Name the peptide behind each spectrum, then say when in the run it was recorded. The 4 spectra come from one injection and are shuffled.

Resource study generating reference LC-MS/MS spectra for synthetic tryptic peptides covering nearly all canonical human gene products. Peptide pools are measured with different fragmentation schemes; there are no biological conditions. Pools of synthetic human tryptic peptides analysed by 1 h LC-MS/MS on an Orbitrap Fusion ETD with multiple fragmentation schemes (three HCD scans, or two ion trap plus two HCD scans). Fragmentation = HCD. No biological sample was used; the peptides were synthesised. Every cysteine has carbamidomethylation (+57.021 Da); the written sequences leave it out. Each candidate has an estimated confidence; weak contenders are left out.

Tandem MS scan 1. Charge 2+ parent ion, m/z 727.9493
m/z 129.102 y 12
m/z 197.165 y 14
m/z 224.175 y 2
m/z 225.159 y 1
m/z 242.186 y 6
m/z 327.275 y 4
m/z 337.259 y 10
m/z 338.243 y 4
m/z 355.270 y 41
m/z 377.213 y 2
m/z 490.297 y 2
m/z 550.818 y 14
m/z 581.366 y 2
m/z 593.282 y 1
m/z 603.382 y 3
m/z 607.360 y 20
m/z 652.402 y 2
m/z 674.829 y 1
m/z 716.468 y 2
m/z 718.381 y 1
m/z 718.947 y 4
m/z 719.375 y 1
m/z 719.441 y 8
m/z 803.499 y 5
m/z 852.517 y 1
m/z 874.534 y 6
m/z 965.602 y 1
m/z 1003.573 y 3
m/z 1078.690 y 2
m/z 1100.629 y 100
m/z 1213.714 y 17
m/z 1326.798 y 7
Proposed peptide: KLLPEASLLITTR
Probability correct: 0.99
Peak labels:
y10+: 1100.629
b3+: 355.270
y11++: 607.360
y11+: 1213.714
y10++: 550.818
b3-H2O+: 337.259
prec-NH3++: 719.441
y12+: 1326.798
y8+: 874.534
b2+: 242.186
y7+: 803.499
prec-H2O++: 718.947
b3-NH3+: 338.243
a3+: 327.275
y9+: 1003.573
y5+: 603.382
y3+: 377.213
b6+: 652.402
b10+: 1078.690
y4+: 490.297
b5+: 581.366
b2-H2O+: 224.175
y6+: 716.468
b2-NH3+: 225.159
b9+: 965.602
b8+: 852.517
tR = 42.4 min

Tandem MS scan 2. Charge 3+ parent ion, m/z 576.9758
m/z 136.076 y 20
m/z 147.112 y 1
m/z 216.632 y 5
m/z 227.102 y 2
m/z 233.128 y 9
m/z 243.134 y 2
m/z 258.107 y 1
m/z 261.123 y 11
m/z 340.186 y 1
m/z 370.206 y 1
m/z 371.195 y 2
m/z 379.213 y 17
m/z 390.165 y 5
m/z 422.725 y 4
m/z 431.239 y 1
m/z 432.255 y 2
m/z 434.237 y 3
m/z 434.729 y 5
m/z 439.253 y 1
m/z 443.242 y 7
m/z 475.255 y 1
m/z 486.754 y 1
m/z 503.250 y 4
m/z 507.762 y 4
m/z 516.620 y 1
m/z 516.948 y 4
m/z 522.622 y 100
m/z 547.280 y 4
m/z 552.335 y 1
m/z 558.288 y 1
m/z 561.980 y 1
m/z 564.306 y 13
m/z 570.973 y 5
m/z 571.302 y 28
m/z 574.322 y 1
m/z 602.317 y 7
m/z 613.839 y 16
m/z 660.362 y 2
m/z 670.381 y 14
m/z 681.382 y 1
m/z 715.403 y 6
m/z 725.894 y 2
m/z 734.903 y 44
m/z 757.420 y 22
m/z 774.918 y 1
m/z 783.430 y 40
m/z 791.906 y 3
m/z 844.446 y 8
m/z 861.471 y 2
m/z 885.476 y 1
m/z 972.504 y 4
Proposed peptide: YPELVLEQPLDREK
Probability correct: 0.99
Peak labels:
y13+++: 522.622
y12++: 734.903
y13++: 783.430
prec-NH3+++: 571.302
y6+: 757.420
Imm-Y: 136.076
y6++: 379.213
y10++: 613.839
y11++: 670.381
y9++: 564.306
b2+: 261.123
a2+: 233.128
b7+: 844.446
b5+: 602.317
y7++: 443.242
b6+: 715.403
prec-H2O+++: 570.973
y7-NH3++: 434.729
y3++: 216.632
b3+: 390.165
b8+: 972.504
b4+: 503.250
y8++: 507.762
y4+: 547.280
y7-H2O++: 434.237
b13++: 791.906
y12-H2O++: 725.894
int. PE: 227.102
int. LEQ: 371.195
y5+: 660.362
int. EL: 243.134
y3+: 432.255
int. PEL: 340.186
y13-NH3++: 774.918
int. EQ: 258.107
int. PELV: 439.253
y7+: 885.476
int. PELVLE: 681.382
y6-H2O++: 370.206
a5+: 574.322
y1+: 147.112
int. PELVL: 552.335
a4+: 475.255
tR = 38.5 min

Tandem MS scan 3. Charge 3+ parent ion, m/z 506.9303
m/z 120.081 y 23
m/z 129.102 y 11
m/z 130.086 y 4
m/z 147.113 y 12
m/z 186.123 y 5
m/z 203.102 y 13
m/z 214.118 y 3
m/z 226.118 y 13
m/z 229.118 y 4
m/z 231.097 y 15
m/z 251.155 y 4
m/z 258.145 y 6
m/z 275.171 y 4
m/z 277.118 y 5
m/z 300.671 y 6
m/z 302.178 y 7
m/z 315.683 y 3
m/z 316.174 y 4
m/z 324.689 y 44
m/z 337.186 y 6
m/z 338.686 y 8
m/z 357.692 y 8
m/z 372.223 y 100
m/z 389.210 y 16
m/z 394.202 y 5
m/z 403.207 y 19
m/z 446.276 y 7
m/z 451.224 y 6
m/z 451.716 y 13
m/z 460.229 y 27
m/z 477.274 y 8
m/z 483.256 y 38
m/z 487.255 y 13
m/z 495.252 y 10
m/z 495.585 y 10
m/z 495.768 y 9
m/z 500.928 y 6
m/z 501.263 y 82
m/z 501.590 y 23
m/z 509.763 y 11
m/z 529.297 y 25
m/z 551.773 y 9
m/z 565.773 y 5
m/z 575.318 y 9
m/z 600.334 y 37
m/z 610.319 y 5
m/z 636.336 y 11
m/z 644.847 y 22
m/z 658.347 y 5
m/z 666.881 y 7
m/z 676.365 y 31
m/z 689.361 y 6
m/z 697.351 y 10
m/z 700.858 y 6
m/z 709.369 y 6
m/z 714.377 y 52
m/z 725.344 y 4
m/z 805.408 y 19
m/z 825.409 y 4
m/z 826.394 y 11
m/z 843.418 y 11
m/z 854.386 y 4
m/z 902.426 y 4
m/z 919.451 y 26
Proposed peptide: TEKGLFENVEPQK
Probability correct: 0.99
Peak labels:
y3+: 372.223
y4+: 501.263
y6+: 714.377
y4-H2O+: 483.256
y5+: 600.334
b6+: 676.365
b8++: 460.229
b8+: 919.451
b5+: 529.297
Imm-F: 120.081
y11++: 644.847
b7+: 805.408
b7++: 403.207
b2+: 231.097
b8-NH3++: 451.716
int. PQ: 226.118
a2+: 203.102
y1+: 147.113
y7+: 843.418
y1-H2O+: 129.102
y11-NH3++: 636.336
y7-NH3+: 826.394
b9++: 509.763
y6-NH3+: 697.351
b6++: 338.686
y6++: 357.692
int. KGLF: 446.276
y12-NH3++: 700.858
prec-H2O+++: 500.928
y12++: 709.369
y5++: 300.671
b8-H2O++: 451.224
y2-NH3+: 258.145
int. FE: 277.118
int. KG: 186.123
b7-H2O++: 394.202
b10-NH3++: 565.773
y2+: 275.171
b8-NH3+: 902.426
y7-H2O+: 825.409
int. VE: 229.118
y1-NH3+: 130.086
int. NV: 214.118
tR = 28.7 min

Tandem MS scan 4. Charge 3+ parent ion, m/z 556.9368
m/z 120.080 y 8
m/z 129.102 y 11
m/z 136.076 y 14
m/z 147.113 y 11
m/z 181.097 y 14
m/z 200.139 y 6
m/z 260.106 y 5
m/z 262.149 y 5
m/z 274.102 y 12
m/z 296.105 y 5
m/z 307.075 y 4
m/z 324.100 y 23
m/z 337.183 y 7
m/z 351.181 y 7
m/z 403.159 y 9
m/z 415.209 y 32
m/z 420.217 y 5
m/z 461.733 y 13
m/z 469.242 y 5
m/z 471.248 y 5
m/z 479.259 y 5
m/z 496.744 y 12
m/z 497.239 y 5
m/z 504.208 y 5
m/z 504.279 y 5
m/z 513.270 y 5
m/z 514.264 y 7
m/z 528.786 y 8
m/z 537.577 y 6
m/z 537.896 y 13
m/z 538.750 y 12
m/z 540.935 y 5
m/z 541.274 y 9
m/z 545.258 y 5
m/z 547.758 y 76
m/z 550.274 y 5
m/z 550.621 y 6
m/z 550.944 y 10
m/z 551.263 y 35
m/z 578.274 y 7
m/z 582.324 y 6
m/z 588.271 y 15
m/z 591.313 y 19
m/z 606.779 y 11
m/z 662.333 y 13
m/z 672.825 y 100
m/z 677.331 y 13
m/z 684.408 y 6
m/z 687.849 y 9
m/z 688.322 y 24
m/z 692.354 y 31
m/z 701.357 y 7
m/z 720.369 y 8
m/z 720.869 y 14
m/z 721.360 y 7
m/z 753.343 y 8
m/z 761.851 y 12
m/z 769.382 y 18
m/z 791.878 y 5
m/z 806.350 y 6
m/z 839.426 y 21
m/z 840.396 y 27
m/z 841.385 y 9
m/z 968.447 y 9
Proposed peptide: MYRHLQYYGYFK
Probability correct: 0.99
Peak labels:
prec-NH3+++: 551.263
b6++: 415.209
y6+: 840.396
b10++: 688.322
y11++: 769.382
b4+: 588.271
Imm-Y: 136.076
y5+: 677.331
b7++: 496.744
b11++: 761.851
b9++: 606.779
y1+: 147.113
y1-H2O+: 129.102
prec-H2O+++: 550.944
y10++: 687.849
y8++: 541.274
y7+: 968.447
Imm-F: 120.080
b11-NH3++: 753.343
y4+: 514.264
b5+: 701.357
b8++: 578.274
b5++: 351.181
y4-NH3+: 497.239
tR = 30.1 min